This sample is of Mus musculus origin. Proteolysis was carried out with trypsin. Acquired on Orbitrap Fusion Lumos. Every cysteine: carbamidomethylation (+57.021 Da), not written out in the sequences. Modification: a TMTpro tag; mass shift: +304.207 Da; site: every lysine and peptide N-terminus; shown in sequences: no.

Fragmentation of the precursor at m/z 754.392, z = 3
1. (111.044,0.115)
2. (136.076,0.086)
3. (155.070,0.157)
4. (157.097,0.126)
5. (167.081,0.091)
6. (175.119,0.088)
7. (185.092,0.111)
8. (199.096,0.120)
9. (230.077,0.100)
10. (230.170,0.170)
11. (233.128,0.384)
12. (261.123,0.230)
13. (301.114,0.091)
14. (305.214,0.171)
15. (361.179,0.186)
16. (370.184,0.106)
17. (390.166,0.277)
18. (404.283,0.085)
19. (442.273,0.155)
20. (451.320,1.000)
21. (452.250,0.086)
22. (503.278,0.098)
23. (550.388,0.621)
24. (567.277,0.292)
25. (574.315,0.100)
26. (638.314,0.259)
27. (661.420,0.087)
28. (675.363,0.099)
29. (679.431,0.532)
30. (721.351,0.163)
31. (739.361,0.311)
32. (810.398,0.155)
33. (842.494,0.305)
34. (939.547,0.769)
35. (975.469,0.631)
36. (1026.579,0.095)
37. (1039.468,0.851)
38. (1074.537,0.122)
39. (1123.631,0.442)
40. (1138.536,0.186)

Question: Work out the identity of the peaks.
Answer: y1 +K (451.320) | y2 +V (550.388) | y3 +E (679.431) | y4 +Y (842.494) | y5 +P (939.547) | y6 +S (1026.579) | y7 +P (1123.631) | b1 +M(+15.99) (452.250) | b2 +D (567.277) | b3 +A (638.314) | b4 +T (739.361) | b5 +A (810.398) | b7 +ND (1039.468) | b8 +V (1138.536) | y3-H2O (661.420) | b2-CH4SO (503.278) | b3-CH4SO (574.315) | b4-CH4SO (675.363) | b4-H2O (721.351) | b7-CH4SO (975.469) | b8-CH4SO (1074.537) | int. PS-CO (157.097) | int. PS-H2O (167.081) | int. PS (185.092) | int. ND (230.077) | int. PY-CO (233.128) | int. PY (261.123) | int. AND (301.114) | int. PYE (390.166) | immonium Y (136.076) | whole tag (305.214)

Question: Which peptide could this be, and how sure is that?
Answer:
- M(+15.99)DATANDVPSPYEVK, 0.99

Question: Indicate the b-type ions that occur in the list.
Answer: b1, b2, b3, b4, b5, b7 and b8.